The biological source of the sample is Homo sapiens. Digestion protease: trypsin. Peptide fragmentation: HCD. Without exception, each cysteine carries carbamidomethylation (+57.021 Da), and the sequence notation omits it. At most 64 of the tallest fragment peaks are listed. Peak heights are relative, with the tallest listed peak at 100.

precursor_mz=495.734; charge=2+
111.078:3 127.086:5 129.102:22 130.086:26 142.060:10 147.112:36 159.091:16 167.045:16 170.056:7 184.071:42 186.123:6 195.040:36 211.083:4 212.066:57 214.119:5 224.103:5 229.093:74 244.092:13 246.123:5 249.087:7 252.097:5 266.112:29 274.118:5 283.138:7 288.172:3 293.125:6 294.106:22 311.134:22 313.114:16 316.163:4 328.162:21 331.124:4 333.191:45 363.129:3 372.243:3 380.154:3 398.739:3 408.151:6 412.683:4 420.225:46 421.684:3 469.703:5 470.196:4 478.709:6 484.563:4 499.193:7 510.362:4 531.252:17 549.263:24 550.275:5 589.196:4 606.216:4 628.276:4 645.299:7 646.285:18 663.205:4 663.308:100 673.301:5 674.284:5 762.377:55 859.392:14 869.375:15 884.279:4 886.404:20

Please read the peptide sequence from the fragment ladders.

The precursor ion (m/z 495.734, charge 2+) has a neutral mass of 989.453 Da.

y fragments, read from the C-terminus, starting with one water and one proton (19.018):
y1 147.112: +128.094 = K
y2 333.191: +186.079 = W
y3 420.225: +87.034 = S
y4 549.263: +129.038 = E
y5 663.308: +114.045 = N
y6 762.377: +99.069 = V
End of the y ladder to MH+: 228.08 = maybe M + P, or N + N; order not shown

Reading the b ions from the N-terminus, with a proton (1.007) as the start:
b2 229.093: +228.086 = maybe M + P, or N + N; order not shown
b3 328.162: +99.069 = V

The steps fix [228.086]VNESWK, where a mass stands for residues that they leave open.

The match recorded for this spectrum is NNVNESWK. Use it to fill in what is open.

228.086 Da is NN, whose residues add up to 228.086.
Total: 989.457 Da calculated, 989.453 Da from the precursor.

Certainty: high
Peak labels:
y1 147.112
y2 333.191
y3 420.225
y4 549.263
y5 663.308
y6 762.377
b2 229.093
b3 328.162
y1-18 129.102
y1-17 130.086
y2-17 316.163
y4-18 531.252
y5-18 645.299
y5-17 646.285
y7-17 859.392
b2-18 211.083
b2-17 212.066
b3-17 311.134
internal NV-28 186.123
internal NV 214.119
internal NE 244.092
internal SW-28 246.123
internal SW 274.118
internal NES-18 313.114
internal NES 331.124
imm. W 159.091